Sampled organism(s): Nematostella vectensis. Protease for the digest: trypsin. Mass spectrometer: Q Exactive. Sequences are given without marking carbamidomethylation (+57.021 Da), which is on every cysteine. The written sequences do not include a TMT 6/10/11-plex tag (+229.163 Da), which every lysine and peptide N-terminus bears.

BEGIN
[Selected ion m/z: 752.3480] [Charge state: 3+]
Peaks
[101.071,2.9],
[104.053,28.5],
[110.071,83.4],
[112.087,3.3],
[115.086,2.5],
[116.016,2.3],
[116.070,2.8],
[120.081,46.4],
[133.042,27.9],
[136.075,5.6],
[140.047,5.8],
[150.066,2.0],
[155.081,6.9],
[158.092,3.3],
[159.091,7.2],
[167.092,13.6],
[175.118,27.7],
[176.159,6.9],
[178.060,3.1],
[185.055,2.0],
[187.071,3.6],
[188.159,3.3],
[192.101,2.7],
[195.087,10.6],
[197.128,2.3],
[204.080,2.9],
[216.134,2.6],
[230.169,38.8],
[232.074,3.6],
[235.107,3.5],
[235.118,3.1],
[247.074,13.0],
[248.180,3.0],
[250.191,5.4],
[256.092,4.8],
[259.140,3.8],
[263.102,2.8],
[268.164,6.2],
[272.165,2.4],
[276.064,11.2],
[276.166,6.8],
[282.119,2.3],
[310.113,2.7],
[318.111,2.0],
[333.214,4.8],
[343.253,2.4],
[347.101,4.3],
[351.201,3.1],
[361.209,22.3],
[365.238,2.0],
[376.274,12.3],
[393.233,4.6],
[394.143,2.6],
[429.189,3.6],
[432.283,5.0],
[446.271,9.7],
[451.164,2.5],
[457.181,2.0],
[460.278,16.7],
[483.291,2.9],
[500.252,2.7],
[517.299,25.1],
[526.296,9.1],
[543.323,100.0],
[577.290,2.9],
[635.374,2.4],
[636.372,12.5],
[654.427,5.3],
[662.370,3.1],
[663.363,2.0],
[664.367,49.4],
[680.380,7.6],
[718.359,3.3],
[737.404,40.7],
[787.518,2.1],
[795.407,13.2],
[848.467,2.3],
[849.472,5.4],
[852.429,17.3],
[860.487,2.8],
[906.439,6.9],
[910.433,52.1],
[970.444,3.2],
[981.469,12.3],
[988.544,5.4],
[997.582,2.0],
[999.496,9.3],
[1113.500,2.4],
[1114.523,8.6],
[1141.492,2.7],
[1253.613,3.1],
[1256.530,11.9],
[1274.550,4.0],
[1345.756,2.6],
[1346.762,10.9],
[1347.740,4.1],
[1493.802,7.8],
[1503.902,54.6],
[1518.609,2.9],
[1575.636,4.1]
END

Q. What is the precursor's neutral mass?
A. Take the m/z, subtract 1.00728, multiply what remains by 3, and you get 2254.022 Da.

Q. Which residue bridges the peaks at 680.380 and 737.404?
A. They sit 57.024 apart, and that matches glycine (G) (residue mass 57.021).

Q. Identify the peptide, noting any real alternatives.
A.
- MVGFMDACDFDGHPGITR [almost certain, 99%]

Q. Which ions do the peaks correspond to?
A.
175.118  y1
276.166  y2
446.271  y4
543.323  y5
272.165  y5^2
680.380  y6
737.404  y7
852.429  y8
999.496  y9
500.252  y9^2
1114.523  y10
1274.550  y11
361.209  b1
460.278  b2
517.299  b3
664.367  b4
795.407  b5
910.433  b6
981.469  b7
1141.492  b8
1256.530  b9
1518.609  b11
1575.636  b12
158.092  y1-NH3
259.140  y2-NH3
526.296  y5-NH3
662.370  y6-H2O
333.214  a1
432.283  a2
636.372  a4
1113.500  a8
155.081  int. PG
167.092  int. GH-CO
187.071  int. DA
195.087  int. GH
204.080  int. AC-CO
232.074  int. AC
235.107  int. DF-CO
235.118  int. HP
247.074  int. MD
263.102  int. DF
268.164  int. PGI
276.064  int. CD
310.113  int. DGH
318.111  int. MDA
347.101  int. DAC
394.143  int. FMD
451.164  int. GFMD
457.181  int. FDGH
104.053  immonium M
110.071  immonium H
112.087  immonium R-NH3
120.081  immonium F
133.042  immonium C(cam)
230.169  cleaved tag

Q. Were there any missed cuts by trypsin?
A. No site was missed.

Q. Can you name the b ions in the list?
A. b1, b2, b3, b4, b5, b6, b7, b8, b9, b11 and b12.

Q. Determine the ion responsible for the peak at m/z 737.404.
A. m/z 737.404 = y7; the last 7 residues (GHPGITR), charge 1+.